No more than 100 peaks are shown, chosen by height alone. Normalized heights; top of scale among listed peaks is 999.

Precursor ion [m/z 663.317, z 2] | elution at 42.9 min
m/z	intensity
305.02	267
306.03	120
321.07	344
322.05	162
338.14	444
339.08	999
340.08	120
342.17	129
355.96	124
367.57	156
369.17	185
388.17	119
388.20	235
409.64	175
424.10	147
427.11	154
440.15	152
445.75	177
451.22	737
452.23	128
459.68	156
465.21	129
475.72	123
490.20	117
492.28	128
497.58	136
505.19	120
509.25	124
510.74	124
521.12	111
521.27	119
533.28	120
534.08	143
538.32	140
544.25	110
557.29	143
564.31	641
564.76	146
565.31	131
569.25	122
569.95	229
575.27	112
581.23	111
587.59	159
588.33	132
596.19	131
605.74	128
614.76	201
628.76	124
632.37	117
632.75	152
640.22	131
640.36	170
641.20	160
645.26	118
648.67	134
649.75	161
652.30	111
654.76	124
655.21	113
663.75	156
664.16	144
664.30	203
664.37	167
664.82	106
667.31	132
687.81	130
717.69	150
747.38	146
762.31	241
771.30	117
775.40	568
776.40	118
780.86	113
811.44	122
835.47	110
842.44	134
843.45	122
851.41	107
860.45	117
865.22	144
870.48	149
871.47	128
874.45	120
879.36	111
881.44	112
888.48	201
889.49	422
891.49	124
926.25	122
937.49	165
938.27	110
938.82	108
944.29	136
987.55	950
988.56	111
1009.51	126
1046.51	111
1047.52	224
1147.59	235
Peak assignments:
b3: 338.14
y2: 339.08
b7++: 388.20
b4: 451.22
b5: 564.31
b5 isotope: 565.31
y6: 762.31
b7: 775.40
b8-H2O: 870.48
b8-NH3: 871.47
b8: 888.48
b9: 987.55
b9 isotope: 988.56
b10: 1147.59
Best match: AHEILPNLVC[Carbamidomethyl]C[Carbamidomethyl]
Posterior probability: 99%
Elemental formula: C56H92N16O17S2
Matched intensity: 32%
Bonds covered: 7 of 10
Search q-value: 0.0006
Observed mass: 1324.619 Da
Peptide ends: one end was not made by the enzyme
Stretches of unproven order: A1-E3, P6-N7

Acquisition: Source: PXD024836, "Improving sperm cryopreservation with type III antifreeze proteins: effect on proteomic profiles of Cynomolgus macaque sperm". Recorded for this sample: organism: Macaca fascicularis; material: sperm. Proteins were digested with trypsin. Spectra were acquired on timsTOF Pro.